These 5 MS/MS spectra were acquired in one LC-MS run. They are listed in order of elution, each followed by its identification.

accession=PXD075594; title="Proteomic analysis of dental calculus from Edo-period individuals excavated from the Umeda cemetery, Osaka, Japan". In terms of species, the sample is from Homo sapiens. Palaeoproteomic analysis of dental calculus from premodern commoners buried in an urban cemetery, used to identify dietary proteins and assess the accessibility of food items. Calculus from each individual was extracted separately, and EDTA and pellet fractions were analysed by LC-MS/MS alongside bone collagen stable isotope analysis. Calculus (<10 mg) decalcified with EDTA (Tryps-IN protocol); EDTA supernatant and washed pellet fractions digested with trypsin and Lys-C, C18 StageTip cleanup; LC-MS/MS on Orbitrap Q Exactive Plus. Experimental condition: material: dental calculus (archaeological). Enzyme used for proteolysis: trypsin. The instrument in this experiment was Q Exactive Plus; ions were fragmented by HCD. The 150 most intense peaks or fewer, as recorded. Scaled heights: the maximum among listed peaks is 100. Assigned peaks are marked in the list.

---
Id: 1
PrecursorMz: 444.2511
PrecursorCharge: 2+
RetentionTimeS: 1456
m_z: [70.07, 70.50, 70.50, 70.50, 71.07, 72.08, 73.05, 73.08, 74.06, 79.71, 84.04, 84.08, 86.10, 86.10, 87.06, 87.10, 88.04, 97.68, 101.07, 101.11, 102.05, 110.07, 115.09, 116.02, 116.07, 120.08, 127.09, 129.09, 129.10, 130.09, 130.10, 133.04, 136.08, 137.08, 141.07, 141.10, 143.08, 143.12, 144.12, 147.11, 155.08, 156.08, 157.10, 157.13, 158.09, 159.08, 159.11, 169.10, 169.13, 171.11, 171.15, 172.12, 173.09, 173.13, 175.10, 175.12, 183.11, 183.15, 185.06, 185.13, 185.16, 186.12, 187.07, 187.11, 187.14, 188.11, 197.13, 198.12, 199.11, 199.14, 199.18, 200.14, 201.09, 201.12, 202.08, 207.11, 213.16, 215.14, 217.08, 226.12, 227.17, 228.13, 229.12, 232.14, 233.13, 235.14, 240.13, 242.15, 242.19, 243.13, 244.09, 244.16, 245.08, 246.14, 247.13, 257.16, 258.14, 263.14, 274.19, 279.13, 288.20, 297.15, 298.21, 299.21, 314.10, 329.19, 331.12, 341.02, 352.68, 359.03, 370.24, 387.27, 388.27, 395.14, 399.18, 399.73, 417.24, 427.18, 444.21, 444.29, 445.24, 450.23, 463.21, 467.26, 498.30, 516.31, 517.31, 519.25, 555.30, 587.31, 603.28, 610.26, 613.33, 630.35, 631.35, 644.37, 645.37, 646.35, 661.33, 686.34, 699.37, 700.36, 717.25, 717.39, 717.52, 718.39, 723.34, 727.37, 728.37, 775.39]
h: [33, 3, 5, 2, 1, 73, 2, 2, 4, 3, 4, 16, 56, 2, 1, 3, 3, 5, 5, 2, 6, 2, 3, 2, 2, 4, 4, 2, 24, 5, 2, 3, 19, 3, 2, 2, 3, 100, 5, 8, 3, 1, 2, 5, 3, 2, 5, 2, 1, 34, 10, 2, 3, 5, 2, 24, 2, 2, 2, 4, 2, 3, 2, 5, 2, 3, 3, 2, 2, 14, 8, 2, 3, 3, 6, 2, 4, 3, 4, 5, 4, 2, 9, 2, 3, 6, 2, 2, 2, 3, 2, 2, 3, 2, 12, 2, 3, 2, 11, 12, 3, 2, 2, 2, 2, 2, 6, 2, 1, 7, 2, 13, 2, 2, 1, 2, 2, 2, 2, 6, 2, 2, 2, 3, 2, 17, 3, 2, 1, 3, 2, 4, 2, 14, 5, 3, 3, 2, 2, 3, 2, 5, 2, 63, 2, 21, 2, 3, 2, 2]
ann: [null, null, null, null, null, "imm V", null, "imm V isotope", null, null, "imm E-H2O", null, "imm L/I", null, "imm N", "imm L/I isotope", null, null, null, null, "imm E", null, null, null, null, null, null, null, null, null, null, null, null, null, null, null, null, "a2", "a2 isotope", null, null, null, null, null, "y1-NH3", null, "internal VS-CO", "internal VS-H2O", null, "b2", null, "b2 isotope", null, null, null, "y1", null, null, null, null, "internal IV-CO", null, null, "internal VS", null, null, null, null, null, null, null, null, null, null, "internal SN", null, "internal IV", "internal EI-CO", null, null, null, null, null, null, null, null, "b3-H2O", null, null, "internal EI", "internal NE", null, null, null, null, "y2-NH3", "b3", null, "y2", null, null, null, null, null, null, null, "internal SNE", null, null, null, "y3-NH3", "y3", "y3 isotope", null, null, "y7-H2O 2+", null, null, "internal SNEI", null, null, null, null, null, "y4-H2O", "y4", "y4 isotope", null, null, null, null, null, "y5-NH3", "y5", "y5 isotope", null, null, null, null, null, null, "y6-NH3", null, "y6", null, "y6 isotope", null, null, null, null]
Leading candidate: AVSNEIVR
Confidence: 90%
Formula: C37H66N12O13

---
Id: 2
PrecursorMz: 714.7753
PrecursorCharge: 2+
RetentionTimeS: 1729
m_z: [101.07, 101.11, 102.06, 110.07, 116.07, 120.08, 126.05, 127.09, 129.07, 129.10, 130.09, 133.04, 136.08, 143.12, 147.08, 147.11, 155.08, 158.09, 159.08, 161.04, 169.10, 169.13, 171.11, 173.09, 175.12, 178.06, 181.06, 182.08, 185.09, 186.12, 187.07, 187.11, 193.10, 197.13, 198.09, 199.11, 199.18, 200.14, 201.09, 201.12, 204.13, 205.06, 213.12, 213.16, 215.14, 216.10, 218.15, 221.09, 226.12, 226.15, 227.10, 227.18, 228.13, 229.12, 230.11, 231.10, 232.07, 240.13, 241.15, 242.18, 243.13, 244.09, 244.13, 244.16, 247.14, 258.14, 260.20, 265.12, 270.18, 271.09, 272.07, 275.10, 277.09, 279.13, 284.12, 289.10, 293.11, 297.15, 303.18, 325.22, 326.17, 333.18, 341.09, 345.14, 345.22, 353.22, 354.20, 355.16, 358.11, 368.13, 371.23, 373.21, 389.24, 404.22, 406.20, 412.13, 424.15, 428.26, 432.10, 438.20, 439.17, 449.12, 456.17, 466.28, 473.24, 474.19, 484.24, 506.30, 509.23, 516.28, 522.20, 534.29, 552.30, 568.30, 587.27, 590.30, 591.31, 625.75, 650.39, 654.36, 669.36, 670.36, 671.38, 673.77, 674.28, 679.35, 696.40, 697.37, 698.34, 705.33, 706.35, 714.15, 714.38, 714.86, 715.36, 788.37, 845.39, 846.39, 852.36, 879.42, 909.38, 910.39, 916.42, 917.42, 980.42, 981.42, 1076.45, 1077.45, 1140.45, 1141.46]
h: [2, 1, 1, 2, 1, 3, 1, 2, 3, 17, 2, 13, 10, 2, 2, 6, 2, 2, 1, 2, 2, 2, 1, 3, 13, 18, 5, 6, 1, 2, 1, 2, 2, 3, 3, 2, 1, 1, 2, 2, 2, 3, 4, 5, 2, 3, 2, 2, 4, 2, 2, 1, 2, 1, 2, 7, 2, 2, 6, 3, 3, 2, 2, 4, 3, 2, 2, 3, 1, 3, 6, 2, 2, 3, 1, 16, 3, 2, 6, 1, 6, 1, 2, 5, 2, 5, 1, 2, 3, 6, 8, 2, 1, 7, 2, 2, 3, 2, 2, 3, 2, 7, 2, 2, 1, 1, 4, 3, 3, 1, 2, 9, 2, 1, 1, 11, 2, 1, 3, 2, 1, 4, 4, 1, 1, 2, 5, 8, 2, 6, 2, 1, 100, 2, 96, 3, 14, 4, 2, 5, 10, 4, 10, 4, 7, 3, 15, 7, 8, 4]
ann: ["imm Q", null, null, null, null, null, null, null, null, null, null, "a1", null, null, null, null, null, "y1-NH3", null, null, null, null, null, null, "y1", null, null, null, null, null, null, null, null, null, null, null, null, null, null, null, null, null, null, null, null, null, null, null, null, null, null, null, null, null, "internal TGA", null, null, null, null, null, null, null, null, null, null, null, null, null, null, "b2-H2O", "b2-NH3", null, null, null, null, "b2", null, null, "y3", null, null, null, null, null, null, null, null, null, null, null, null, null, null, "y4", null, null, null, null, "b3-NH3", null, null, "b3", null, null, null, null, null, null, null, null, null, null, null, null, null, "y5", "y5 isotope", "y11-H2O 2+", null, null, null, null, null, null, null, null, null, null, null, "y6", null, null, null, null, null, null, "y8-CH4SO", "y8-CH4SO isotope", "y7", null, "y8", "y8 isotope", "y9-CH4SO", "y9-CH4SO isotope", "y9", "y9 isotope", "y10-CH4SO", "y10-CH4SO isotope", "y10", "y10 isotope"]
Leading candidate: C(+57.02)QC(+57.02)AGM(+15.99)DWTGAR
Confidence: 99%
Formula: C55H85N19O20S3
Cleavage: one end was not made by the enzyme

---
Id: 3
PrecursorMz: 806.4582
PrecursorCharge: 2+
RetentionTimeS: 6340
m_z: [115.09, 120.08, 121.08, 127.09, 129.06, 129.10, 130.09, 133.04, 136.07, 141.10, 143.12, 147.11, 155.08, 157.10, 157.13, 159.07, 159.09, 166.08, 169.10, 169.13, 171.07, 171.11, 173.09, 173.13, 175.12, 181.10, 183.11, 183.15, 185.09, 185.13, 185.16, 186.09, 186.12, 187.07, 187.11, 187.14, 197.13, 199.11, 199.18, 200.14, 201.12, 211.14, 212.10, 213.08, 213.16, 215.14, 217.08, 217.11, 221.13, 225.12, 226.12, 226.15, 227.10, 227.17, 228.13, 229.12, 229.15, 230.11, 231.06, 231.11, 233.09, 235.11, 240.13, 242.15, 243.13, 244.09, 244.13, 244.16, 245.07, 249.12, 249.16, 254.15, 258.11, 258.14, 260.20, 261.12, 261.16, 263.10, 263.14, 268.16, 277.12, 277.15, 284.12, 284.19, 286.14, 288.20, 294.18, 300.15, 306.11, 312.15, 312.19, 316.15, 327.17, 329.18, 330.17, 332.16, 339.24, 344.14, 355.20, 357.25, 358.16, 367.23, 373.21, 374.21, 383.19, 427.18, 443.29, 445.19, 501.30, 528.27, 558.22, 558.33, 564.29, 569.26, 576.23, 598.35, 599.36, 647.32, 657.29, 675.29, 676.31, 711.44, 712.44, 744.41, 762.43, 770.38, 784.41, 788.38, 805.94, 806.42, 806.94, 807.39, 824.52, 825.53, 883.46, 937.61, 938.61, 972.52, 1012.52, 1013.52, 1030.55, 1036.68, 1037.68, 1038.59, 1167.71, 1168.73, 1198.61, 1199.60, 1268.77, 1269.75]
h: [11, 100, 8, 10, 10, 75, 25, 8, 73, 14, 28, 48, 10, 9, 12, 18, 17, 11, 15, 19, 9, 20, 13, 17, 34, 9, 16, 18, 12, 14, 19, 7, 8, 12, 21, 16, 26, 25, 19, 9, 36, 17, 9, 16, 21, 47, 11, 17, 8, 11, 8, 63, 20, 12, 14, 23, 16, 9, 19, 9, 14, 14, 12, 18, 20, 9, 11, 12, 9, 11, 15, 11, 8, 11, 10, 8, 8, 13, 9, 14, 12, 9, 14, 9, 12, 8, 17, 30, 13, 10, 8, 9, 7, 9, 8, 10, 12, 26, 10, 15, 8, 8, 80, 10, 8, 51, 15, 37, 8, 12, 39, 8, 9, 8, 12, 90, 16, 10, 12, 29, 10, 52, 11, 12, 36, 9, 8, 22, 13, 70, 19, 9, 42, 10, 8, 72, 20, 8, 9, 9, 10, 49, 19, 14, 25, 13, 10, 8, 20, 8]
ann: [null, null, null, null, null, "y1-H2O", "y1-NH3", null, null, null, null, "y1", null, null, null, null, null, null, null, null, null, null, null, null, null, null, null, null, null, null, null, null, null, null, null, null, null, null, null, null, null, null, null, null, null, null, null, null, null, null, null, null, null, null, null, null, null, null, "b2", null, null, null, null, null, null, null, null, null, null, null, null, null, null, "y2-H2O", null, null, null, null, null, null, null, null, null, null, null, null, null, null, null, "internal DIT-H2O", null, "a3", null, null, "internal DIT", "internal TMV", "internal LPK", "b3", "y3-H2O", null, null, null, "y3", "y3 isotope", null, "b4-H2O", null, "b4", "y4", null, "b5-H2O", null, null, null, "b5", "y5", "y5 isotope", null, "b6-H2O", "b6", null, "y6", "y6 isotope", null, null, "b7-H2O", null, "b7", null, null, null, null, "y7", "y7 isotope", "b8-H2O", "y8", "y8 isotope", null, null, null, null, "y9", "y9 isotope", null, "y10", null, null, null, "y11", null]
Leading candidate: DDITMVLILPKPEK
Confidence: 99%
Formula: C73H126N16O22S
Cleavage: one end was not made by the enzyme

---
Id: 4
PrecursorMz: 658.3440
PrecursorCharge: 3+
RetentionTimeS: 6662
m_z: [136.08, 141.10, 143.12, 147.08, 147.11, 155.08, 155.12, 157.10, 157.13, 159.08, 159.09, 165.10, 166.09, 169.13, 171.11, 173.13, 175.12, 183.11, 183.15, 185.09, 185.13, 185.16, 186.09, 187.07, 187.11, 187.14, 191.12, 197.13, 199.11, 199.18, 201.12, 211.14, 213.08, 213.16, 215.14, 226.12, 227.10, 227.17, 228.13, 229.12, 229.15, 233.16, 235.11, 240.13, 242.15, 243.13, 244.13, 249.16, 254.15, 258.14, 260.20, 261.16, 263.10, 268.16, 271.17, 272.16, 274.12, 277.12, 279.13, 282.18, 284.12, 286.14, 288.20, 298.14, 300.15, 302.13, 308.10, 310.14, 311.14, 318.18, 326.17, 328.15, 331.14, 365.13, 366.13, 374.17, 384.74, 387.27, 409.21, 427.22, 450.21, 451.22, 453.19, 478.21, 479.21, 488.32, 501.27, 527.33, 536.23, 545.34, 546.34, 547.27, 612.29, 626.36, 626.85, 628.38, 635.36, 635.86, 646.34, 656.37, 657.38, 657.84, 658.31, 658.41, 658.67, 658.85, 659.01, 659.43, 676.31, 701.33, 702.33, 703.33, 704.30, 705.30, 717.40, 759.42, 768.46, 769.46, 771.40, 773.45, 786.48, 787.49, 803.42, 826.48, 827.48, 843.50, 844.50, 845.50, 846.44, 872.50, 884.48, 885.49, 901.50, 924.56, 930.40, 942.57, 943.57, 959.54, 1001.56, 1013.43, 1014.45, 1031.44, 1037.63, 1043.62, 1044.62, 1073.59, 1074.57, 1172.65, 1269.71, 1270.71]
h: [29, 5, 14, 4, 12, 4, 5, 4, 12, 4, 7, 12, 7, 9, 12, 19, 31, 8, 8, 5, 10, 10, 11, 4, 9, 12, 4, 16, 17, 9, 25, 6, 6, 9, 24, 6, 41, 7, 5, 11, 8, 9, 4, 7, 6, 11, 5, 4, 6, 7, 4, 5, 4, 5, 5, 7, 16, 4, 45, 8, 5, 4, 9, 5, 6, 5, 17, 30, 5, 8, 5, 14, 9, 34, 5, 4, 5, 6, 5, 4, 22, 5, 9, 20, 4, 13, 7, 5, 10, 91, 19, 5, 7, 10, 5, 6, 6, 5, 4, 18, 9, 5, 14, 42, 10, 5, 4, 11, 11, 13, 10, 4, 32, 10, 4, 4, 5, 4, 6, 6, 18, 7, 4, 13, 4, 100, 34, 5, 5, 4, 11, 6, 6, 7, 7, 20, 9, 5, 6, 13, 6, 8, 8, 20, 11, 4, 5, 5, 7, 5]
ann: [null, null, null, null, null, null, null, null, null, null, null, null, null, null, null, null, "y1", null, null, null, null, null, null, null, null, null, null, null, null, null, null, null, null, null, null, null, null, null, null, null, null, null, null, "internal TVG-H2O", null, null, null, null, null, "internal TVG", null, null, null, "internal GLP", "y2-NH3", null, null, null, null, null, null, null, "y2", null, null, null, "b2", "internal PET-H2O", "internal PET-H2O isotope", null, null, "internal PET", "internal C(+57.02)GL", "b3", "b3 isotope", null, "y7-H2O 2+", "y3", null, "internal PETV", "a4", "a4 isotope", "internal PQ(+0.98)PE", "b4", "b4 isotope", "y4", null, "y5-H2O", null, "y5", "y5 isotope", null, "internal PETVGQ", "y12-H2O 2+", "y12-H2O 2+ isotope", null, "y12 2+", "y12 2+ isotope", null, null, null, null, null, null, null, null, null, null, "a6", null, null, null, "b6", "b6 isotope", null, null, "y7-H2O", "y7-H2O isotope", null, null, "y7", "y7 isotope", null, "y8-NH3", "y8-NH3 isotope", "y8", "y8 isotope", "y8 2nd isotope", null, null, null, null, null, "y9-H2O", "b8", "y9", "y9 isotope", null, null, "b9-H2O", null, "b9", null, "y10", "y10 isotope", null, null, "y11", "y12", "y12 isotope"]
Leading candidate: FC(+57.02)GLPQ(+0.98)PETVGQLGTVLR
Confidence: 95%
Formula: C87H141N23O27S

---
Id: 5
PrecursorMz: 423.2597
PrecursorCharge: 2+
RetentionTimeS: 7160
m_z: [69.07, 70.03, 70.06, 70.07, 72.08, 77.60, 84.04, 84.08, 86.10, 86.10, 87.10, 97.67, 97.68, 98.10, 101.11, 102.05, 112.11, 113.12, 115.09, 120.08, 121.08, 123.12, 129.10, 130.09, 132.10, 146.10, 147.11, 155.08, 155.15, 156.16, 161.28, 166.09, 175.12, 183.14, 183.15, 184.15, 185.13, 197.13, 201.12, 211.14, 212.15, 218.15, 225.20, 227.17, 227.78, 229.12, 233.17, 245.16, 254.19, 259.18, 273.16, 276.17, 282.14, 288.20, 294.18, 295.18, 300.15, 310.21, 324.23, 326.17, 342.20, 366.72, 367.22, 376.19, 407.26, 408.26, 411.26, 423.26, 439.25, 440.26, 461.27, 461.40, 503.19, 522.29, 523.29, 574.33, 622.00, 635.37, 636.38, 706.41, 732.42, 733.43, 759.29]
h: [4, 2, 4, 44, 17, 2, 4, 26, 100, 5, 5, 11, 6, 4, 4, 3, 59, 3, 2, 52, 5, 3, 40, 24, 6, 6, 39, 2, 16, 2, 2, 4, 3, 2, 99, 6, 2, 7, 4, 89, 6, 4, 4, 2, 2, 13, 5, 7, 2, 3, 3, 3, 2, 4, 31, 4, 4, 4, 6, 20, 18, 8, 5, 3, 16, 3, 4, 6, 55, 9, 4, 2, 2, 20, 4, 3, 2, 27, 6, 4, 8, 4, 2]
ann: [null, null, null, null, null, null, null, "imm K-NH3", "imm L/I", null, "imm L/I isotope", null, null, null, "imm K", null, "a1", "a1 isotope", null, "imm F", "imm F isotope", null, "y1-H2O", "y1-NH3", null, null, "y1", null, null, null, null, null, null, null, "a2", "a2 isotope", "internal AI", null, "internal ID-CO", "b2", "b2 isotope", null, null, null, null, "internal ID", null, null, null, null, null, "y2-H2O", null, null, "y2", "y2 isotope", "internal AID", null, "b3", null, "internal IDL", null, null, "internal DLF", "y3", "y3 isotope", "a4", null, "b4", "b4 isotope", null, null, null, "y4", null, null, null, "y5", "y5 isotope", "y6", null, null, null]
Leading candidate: (+26.02)-IAIDLFK
Confidence: 90%